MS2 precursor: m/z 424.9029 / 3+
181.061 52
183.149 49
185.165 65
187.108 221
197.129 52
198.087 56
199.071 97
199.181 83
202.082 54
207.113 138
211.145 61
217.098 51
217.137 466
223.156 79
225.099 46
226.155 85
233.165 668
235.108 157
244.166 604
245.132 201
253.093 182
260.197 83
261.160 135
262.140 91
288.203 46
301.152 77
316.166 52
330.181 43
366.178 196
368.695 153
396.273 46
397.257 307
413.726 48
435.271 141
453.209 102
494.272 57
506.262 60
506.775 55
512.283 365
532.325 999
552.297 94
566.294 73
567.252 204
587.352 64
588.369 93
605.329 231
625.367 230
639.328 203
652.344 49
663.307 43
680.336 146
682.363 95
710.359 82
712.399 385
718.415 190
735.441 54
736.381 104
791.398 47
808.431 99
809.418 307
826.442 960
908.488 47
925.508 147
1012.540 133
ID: LFSVNSIDHIK (99%)
PTMs: none
Molecular formula: C58H93N15O17
Intensity explained: 42%
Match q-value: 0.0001
Organism: Saccharomyces cerevisiae
Residues the ladder does not order: L1-F2, I10-K11
Marked peaks: a2 = 233.17 | y2 = 260.20 | b2 = 261.16 | SVN internal = 301.15 | b3-H2O = 330.18 | IDH internal = 366.18 | y3 = 397.26 | y7^2+ = 413.73 | SIDH internal = 453.21 | y4-H2O = 494.27 | y9^2+ = 506.78 | y4 = 512.28 | y5 = 625.37 | y6 = 712.40 | y7-H2O = 808.43 | y7-NH3 = 809.42 | y7 = 826.44 | y8-NH3 = 908.49 | y8 = 925.51 | y9 = 1012.54

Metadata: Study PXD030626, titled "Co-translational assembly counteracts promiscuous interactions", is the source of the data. This one is from Saccharomyces cerevisiae. Recorded for this sample: material: affinity pull-down eluate. Cleaved with trypsin. Measurements were performed with Orbitrap Fusion Lumos as the instrument. The peak lists were processed by MaxQuant, which moves fragments of known charge to their 1+ m/z.